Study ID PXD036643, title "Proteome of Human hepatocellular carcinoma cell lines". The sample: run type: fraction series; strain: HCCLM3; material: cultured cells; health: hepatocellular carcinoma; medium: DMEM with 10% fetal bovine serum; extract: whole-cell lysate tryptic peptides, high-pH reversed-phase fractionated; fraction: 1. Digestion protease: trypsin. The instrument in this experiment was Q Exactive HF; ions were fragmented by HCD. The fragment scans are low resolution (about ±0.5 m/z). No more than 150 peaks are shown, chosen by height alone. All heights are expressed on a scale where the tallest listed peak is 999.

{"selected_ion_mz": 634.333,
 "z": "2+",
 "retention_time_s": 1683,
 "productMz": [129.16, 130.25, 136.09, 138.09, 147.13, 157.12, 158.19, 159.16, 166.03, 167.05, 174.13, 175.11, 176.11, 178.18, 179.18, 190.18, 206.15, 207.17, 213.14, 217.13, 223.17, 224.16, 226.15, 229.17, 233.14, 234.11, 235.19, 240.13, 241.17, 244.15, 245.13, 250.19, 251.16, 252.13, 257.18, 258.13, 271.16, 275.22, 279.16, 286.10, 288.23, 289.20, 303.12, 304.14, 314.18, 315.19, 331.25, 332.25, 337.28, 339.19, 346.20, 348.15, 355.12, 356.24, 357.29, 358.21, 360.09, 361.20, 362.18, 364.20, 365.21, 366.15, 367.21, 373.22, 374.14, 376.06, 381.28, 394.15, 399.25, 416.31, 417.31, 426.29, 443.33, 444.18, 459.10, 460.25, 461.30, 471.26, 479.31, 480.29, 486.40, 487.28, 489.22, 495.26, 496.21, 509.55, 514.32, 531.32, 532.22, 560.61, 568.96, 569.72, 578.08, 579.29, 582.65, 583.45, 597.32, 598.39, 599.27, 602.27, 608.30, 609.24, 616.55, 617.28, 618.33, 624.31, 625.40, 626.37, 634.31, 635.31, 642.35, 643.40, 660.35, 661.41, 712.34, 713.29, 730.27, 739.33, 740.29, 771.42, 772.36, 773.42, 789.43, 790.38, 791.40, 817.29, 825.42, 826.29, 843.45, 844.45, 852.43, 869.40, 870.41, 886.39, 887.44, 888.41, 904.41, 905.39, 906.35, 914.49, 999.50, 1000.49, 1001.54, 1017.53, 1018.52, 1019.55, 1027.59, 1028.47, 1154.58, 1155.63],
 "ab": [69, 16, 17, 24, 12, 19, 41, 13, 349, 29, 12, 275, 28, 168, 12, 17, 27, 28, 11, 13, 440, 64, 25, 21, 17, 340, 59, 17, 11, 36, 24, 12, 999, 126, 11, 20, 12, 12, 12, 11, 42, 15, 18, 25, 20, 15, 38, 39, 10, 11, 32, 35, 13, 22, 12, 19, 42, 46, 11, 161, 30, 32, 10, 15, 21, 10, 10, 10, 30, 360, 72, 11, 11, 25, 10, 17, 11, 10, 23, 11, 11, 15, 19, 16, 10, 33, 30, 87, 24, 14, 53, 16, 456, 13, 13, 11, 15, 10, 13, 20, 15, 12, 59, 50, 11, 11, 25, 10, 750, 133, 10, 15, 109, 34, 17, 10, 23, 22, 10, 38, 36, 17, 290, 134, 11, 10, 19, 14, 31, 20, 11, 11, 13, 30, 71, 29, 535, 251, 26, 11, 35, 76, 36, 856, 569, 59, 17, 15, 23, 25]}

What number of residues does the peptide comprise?
10 residues in total.

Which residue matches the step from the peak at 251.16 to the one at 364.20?
Here the gap is 113.04, a match for leucine or isoleucine (L/I) with its residue mass of 113.08.

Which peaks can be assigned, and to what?
175.11 [y1], 223.17 [a2], 251.16 [b2], 288.23 [y2], 346.20 [b3-H2O], 364.20 [b3], 365.21 [b3 M+1], 399.25 [y3-NH3], 416.31 [y3], 417.31 [y3 M+1], 479.31 [b4], 514.32 [y4-NH3], 531.32 [y4], 532.22 [y4 M+1], 578.08 [y9++], 625.40 [precursor-H2O++], 660.35 [y5], 661.41 [y5 M+1], 771.42 [y6-H2O], 789.43 [y6], 790.38 [y6 M+1], 886.39 [y7-H2O], 887.44 [y7-NH3], 888.41 [y7-NH3 M+1], 904.41 [y7], 905.39 [y7 M+1], 999.50 [y8-H2O], 1000.49 [y8-NH3], 1001.54 [y8-NH3 M+1], 1017.53 [y8], 1018.52 [y8 M+1], 1154.58 [y9]

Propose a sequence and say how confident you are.
LHLDEEDKLR
Confidence: confident

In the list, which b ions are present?
b2, b3 and b4.

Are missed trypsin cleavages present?
The sequence shows 1: after K8.

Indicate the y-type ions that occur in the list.
y1, y2, y3, y4, y5, y6, y7, y8 and y9.